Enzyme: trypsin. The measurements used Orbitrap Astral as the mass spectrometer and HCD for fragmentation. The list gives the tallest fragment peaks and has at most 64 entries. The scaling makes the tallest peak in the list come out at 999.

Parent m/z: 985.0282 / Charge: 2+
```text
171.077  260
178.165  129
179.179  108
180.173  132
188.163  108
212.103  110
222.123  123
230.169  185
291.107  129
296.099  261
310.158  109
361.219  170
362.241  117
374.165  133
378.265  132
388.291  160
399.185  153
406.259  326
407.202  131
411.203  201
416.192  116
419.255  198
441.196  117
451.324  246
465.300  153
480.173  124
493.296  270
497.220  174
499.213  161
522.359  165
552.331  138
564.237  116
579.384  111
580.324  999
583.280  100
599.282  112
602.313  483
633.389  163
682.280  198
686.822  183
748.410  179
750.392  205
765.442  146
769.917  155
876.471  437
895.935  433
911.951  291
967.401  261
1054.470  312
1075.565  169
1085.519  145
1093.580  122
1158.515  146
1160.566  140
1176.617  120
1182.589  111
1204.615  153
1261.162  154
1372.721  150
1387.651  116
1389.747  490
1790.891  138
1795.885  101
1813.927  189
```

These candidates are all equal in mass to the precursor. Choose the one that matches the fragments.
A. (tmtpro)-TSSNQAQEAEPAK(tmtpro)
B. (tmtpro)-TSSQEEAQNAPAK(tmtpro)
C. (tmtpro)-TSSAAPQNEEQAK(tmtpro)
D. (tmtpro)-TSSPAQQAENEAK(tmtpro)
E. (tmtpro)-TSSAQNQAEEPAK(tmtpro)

Answer: D
Matches among the b and y ions: 6 for A, 6 for B, 6 for C, 12 for D and 6 for E.

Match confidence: very high, 99%
Labelled peaks:
580.324 → b3
1389.747 → y10
602.313 → y8-18^2
876.471 → b6
406.259 → b1
493.296 → b2
451.324 → y1
748.410 → b5
1075.565 → b8
522.359 → y2
633.389 → y3-18
465.300 → a2
1204.615 → b9
1372.721 → y10-17
765.442 → y4
552.331 → a3
378.265 → a1
1093.580 → y7
1176.617 → a9